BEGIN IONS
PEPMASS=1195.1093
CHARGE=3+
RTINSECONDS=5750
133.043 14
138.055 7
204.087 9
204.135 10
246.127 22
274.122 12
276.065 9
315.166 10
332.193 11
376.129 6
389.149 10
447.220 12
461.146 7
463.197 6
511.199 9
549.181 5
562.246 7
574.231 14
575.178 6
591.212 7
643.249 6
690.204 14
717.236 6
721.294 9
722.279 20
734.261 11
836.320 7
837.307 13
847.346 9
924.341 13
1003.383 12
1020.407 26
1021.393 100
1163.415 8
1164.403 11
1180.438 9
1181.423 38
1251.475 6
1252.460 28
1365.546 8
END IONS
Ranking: {"C(cam)IDGQC(cam)IC(cam)DDGFTGEDC(cam)SQLAC(cam)PSDC(cam)N(deam)DQGK": "high"}
Molecular formula: C137H211N41O60S6
Theoretical neutral mass: 3582.3044 Da
Bonds covered: 16 of 30
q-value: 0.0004
Peak assignments: y9 = 1021.39 | y10 = 1181.42 | y11 = 1252.46 | a2 = 246.13 | y6 = 722.28 | a1 = 133.04 | int(PSDC(cam)N(deam)D) = 690.20 | b5 = 574.23 | y8 = 924.34 | y7 = 837.31 | b2 = 274.12 | y9-18 = 1003.38 | y4 = 447.22 | y3 = 332.19 | b6 = 734.26 | y10-17 = 1164.40 | b3 = 389.15 | y2 = 204.14 | y3-17 = 315.17 | b7 = 847.35 | int(C(cam)D) = 276.07 | y9^2 = 511.20 | y12 = 1365.55 | y10-18 = 1163.42 | int(DGQC(cam)) = 461.15 | y5 = 562.25 | y10^2 = 591.21 | b6-17 = 717.24 | int(PSDC(cam)N(deam)) = 575.18 | int(C(cam)SQ) = 376.13 | int(C(cam)IC(cam)D) = 549.18

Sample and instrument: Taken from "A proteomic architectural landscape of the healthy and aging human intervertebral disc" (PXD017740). The sample analysed here came from Homo sapiens. The sample: material: intervertebral disc; extract: 4M guanidine hydrochloride extract, tryptic peptides; fraction: high pH reversed-phase fraction 2. Digestion of the proteins employed trypsin. Spectra from Orbitrap Fusion Lumos, fragmentation method HCD.